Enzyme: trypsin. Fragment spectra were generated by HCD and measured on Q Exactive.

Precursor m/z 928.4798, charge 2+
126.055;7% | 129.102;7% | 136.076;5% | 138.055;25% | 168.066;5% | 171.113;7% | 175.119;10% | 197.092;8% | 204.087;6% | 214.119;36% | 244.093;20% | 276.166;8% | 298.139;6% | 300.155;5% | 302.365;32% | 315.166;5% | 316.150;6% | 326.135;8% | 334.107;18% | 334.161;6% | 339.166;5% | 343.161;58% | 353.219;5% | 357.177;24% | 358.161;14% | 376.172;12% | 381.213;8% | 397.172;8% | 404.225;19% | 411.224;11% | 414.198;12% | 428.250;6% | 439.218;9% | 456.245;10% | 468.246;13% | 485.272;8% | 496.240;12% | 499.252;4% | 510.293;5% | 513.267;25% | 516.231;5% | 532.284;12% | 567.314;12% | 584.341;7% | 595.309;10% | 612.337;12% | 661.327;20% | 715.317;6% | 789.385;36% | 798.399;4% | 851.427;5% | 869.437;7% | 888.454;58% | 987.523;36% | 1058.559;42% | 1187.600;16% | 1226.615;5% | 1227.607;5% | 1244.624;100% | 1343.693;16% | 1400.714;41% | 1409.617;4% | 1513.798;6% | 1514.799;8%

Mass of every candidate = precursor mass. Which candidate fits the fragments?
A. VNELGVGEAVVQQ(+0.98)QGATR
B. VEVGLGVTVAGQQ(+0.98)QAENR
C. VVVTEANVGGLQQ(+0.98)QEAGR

Select A (VNELGVGEAVVQQ(+0.98)QGATR). How many b and y ions match? 21 for A, 1 for B and 1 for C.

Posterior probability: 90%
Fragment annotation: y(1)+ at 175.119, y(2)+ at 276.166, y(4)+ at 404.225, y(5)+ at 532.284, y(6)+ at 661.327, y(7)+ at 789.385, y(8)+ at 888.454, y(9)+ at 987.523, y(10)+ at 1058.559, y(11)+ at 1187.600, y(12)+ at 1244.624, y(13)+ at 1343.693, y(14)+ at 1400.714, y(15)+ at 1513.798, b(2)+ at 214.119, b(3)+ at 343.161, b(4)+ at 456.245, b(5)+ at 513.267, b(6)+ at 612.337, b(8)+ at 798.399, b(9)+ at 869.437, y(12)-H2O+ at 1226.615, y(12)-NH3+ at 1227.607, b(2)-NH3+ at 197.092, b(3)-NH3+ at 326.135, b(4)-NH3+ at 439.218, b(5)-NH3+ at 496.240, b(6)-NH3+ at 595.309, b(9)-H2O+ at 851.427, a(3)+ at 315.166, a(4)+ at 428.250, a(5)+ at 485.272, a(6)+ at 584.341, internal LG at 171.113, internal NE at 244.093, internal ELG at 300.155, internal NEL-H2O at 339.166, internal NEL at 357.177, internal NELG at 414.198, y(15)+ isotope at 1514.799